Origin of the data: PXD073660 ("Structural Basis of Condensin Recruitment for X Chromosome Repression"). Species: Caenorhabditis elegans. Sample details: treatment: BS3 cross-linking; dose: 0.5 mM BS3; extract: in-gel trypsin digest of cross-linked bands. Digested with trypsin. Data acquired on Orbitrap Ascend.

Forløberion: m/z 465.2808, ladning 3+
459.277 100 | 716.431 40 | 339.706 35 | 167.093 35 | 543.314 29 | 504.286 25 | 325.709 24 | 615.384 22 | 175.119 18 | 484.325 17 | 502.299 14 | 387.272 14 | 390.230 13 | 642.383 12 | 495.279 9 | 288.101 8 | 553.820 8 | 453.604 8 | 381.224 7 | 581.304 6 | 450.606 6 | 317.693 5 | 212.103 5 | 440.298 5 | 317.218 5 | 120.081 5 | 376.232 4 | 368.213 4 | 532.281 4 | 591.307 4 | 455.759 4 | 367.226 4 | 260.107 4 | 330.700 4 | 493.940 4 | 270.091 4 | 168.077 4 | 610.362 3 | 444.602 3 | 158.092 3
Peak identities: {"y1": 175.119, "y3": 387.272, "y4": 502.299, "y5": 615.384, "y6": 716.431, "y7^2": 455.759, "b4": 484.325, "b5^2": 339.706, "b6^2": 390.230, "b8^2": 504.286, "b9^2": 553.820, "b10^2": 610.362, "y1-17": 158.092, "b5-18^2": 330.700, "b6-18^2": 381.224, "b8-18^2": 495.279, "precursor-18^3": 459.277}
Peptide call: RLITH[Carbamidomethyl]TLDVIR
Confidence: 85%
Other contenders: nothing close
PTMs: carbamidomethylation on H5 | Theoretical neutral mass: 1392.8201 Da | Mass error: +0.3 ppm | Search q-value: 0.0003 | Protein's organism: Caenorhabditis elegans